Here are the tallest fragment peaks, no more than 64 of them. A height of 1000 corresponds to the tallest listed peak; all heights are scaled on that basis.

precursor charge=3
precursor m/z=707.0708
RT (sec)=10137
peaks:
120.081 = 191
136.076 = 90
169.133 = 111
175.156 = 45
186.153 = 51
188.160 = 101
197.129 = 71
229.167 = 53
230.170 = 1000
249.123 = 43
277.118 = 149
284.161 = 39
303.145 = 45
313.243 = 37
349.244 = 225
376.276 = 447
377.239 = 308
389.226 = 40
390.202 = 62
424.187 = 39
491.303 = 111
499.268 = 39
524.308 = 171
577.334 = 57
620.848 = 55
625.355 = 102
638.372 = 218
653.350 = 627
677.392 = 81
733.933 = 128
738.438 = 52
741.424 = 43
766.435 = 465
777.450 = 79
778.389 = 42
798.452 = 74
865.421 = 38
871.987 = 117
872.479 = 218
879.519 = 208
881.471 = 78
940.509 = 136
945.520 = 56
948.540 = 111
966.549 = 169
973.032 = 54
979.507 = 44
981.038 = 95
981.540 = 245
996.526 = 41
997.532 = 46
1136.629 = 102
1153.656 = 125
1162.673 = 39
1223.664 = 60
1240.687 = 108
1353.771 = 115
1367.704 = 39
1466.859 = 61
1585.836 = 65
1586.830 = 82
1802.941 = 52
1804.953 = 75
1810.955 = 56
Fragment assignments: 376.276 y1 | 491.303 y2 | 638.372 y3 | 1153.656 y7 | 577.334 y7++ | 1240.687 y8 | 620.848 y8++ | 1353.771 y9 | 677.392 y9++ | 1466.859 y10 | 733.933 y10++ | 798.452 y11++ | 871.987 y12++ | 377.239 b1 | 524.308 b2 | 653.350 b3 | 766.435 b4 | 879.519 b5 | 966.549 b6 | 1162.673 b8 | 741.424 b10++ | 777.450 y4-NH3 | 389.226 y4-NH3++ | 940.509 y5-NH3 | 1136.629 y7-NH3 | 1223.664 y8-NH3 | 948.540 b6-H2O | 349.244 a1 | 625.355 a3 | 738.438 a4 | 169.133 internal PV-CO | 197.129 internal PV | 249.123 internal FE-CO | 277.118 internal FE | 284.161 internal SPV | 390.202 internal FEI | 778.389 internal PVYRFD | 120.081 immonium F | 136.076 immonium Y | 230.170 tag ion
Ranked matches:
- [TMT6plex]-FFEILSPVYRFDK[TMT6plex] | 99%
Mods: a TMT 6/10/11-plex tag on the N-terminus and a TMT 6/10/11-plex tag on K13
Elemental formula: C98[13C]8H157N19[15N]2O24
Calculated monoisotopic mass: 2118.1919 Da
From protein: Focal adhesion kinase 1 (PTK2, Q05397)
Location: 243-255
Neutral mass: 2118.191 Da
Residues the ladder does not order: P7-V8, Y9-R10

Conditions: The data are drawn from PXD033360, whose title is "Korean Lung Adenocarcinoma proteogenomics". Sample source (organism): Homo sapiens. Sample details: material: lung tissue; clinical group: never-smoker lung adenocarcinoma without EGFR or ALK alteration; extract: tryptic peptides, high-pH reversed-phase fraction, global proteome; fraction: 6. enzyme=trypsin. Fragmentation by HCD; spectra measured on Q Exactive.